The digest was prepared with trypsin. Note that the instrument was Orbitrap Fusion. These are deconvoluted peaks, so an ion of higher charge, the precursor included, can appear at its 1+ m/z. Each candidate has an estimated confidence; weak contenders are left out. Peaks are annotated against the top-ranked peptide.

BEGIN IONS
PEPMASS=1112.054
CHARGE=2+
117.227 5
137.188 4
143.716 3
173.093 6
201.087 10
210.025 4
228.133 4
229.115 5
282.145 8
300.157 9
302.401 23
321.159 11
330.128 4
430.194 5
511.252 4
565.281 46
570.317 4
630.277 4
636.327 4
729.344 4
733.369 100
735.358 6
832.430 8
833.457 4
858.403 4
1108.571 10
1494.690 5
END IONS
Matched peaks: 321.159: y2 +C[Propionamide]K, 565.281: y4 +PF, 636.327: y5 +A, 733.369: y6 +P, 832.430: y7 +V, 1108.571: y9 +IY, 201.087: b2 +EA, 300.157: b3 +V, 729.344: b8, 282.145: b3-H2O, 173.093: a2
Best candidate: EAVEATGAEASVIYVPAPFC[Propionamide]K (0.35)
Observed mass: 2222.093 Da